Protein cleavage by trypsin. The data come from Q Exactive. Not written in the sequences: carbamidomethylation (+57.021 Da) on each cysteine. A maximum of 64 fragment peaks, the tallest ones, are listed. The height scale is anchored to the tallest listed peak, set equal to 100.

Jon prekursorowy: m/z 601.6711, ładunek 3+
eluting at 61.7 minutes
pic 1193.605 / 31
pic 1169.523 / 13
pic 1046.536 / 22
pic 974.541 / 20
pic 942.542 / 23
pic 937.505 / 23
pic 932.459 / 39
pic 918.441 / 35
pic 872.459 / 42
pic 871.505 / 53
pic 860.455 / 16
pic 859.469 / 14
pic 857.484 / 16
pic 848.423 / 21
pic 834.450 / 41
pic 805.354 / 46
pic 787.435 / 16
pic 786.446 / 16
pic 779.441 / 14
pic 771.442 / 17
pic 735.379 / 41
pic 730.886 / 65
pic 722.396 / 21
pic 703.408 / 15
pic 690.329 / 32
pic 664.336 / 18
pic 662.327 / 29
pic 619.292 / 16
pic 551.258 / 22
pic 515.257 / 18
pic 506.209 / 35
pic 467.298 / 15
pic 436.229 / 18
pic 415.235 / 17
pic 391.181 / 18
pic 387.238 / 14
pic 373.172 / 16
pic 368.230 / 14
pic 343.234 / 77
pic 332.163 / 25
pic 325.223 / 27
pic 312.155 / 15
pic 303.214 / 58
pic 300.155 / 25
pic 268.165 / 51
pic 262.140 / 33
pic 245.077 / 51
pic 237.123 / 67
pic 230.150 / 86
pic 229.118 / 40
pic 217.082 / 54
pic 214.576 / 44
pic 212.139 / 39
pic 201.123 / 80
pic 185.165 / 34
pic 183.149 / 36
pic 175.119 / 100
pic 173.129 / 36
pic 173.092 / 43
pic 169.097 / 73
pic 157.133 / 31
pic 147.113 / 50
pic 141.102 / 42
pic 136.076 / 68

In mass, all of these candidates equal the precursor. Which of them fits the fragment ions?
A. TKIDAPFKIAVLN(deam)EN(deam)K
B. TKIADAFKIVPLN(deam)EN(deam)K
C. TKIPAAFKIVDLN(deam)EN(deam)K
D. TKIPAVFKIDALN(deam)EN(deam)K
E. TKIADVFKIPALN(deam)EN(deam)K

Selected: D, TKIPAVFKIDALN(deam)EN(deam)K. For the b and y ions, the match counts are 10 for A, 10 for B, 10 for C, 14 for D and 11 for E.

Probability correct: 0.99
Annotation: 147.113 = y1, 212.139 = b2-H2O, 230.150 = b2, 262.140 = y2, 268.165 = internal PAV, 300.155 = internal IDA, 325.223 = b3-H2O, 343.234 = b3, 373.172 = y3-H2O, 391.181 = y3, 415.235 = internal PAVF, 506.209 = y4, 515.257 = y9-NH3²⁺, 619.292 = y5, 690.329 = y6, 730.886 = y13²⁺, 787.435 = y14²⁺, 805.354 = y7, 918.441 = y8, 1046.536 = y9, 1193.605 = y10